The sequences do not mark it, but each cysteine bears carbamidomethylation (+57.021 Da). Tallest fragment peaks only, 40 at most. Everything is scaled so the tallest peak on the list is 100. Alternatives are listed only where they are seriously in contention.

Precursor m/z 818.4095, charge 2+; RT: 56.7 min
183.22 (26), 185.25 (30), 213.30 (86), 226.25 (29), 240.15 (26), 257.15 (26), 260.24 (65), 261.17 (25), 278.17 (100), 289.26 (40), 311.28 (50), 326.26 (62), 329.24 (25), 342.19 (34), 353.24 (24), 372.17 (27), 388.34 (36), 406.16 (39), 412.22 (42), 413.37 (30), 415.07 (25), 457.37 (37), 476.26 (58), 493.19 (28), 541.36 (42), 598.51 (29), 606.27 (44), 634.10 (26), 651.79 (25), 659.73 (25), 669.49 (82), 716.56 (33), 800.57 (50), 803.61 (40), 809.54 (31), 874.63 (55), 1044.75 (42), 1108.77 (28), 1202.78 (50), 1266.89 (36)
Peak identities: 289.26 -> y3 +GGR | 716.56 -> y8 | 803.61 -> y9 +S | 874.63 -> y10 +A | 1108.77 -> y12 +SM(ox) | 1266.89 -> y14 +SA | 634.10 -> y14 2+ | 257.15 -> b3 +QAG | 457.37 -> b5 +LS | 183.22 -> b2-NH3 | 240.15 -> b3-NH3 | 353.24 -> b4-NH3 | 598.51 -> b7-NH3 | 809.54 -> prec-H2O 2+
Interpretation: QAGLSASM(ox)ASGGSLLGGR
Assignment confidence: very high
Mods: oxidation on M8; Theoretical neutral mass: 1634.8046 Da; Precursor mass error: -0.1 ppm; Bond coverage: 8 of 17; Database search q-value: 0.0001; From protein: Protein-export membrane protein SecG (DR_1825, Q9RTE0); Location: 46-63; Order not fixed by the main ion series: Q1-G3, S7-M8, G11-L15, G16-R18

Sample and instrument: The digest was prepared with trypsin. Ions fragmented via HCD. Low-resolution MS/MS; allow 0.5 m/z on fragment masses.